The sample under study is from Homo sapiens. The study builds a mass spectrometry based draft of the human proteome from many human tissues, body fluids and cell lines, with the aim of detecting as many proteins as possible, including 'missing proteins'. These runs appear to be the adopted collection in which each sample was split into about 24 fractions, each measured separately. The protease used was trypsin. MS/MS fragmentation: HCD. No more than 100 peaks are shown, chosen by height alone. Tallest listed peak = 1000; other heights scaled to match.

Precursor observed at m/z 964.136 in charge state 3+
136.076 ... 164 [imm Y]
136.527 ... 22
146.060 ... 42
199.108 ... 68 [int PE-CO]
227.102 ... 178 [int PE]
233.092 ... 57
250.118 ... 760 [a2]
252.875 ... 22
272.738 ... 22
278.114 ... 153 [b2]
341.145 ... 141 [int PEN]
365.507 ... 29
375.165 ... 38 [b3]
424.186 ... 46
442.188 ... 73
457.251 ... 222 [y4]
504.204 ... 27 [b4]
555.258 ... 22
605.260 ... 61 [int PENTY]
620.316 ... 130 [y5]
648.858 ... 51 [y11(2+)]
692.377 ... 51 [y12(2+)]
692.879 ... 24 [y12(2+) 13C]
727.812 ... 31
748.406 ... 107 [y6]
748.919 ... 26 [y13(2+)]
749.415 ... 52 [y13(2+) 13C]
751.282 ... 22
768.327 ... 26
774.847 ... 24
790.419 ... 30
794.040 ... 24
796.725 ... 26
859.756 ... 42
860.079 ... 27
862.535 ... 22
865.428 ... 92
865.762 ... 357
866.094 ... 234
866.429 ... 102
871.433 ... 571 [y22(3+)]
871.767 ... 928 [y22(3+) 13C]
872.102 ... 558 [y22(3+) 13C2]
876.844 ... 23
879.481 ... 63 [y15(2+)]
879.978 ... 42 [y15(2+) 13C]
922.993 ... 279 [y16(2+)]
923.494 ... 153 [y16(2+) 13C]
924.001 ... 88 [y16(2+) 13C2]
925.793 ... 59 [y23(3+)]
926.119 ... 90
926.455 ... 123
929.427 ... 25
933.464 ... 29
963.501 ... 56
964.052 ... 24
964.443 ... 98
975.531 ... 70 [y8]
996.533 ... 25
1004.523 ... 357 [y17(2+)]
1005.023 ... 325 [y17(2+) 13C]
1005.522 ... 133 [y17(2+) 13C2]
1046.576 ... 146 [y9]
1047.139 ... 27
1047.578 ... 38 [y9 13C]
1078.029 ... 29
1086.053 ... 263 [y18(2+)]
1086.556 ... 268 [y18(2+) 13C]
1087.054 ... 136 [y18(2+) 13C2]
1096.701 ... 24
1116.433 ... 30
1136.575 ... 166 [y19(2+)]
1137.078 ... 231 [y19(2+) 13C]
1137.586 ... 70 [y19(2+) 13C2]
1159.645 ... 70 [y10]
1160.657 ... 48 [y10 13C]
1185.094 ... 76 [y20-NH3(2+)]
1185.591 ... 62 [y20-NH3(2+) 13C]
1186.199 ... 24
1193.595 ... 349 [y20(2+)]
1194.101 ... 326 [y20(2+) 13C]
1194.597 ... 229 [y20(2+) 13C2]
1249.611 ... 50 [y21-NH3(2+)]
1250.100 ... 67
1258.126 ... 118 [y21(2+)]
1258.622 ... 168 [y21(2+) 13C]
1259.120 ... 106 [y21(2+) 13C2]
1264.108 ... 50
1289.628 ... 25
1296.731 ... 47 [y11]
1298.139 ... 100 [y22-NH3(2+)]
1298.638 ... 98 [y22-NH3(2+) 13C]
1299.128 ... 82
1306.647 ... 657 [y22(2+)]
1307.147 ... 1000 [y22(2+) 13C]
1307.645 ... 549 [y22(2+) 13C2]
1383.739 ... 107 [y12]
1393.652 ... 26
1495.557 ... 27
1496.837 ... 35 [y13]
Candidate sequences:
1) NYPENTYYSNFISHLANIKYPGQR picked at isotope +1 (0.90)
Formula: C132H189N35O39; Calculated mass: 2888.3882 Da; Share of listed intensity explained: 83%; Protein match: Carbonic anhydrase 6 (CA6, P23280); Location: 170-193; Protein's organism: Homo sapiens; Neutral mass: 2889.386 Da (M+1 peak)